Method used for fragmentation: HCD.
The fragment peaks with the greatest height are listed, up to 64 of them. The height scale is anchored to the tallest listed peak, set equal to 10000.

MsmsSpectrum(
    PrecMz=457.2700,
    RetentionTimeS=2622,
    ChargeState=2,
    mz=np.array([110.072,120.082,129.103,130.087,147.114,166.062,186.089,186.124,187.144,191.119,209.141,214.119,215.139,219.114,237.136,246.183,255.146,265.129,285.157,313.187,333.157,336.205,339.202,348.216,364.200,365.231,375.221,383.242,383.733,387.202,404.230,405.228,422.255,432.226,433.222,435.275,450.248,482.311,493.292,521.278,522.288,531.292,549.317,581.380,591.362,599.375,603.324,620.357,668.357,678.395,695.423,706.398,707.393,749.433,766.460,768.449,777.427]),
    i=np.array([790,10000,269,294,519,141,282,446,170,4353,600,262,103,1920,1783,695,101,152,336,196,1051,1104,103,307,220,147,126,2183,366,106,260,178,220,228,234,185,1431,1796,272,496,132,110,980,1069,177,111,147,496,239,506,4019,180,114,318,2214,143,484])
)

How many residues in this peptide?
8 residues.

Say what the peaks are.
147.114	y1
246.183	y2
383.242	y3
482.311	y4
581.380	y5
695.423	y6
348.216	y6²⁺
766.460	y7
383.733	y7²⁺
219.114	b2
333.157	b3
432.226	b4
531.292	b5
668.357	b6
129.103	y1-H2O
130.087	y1-NH3
365.231	y3-H2O
678.395	y6-NH3
749.433	y7-NH3
375.221	y7-NH3²⁺
191.119	a2
404.230	a4
186.089	internal AN
186.124	internal NV-CO
209.141	internal VH-CO
214.119	internal NV
237.136	internal VH
285.157	internal ANV
313.187	internal NVV
336.205	internal VVH
435.275	internal VVHV
450.248	internal NVVH
110.072	imm H
120.082	imm F

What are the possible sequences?
FANVVHVK
Probability correct: 99%
Also possible: none close

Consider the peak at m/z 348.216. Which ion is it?
m/z 348.216 corresponds to y6²⁺, i.e. the last 6 residues (NVVHVK), charge 2+.

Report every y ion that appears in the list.
y1, y2, y3, y4, y5, y6 and y7.

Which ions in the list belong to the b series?
b2, b3, b4, b5 and b6.

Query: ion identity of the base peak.
Ion: imm F. m/z: 120.082. Corresponds to the immonium ion of phenylalanine.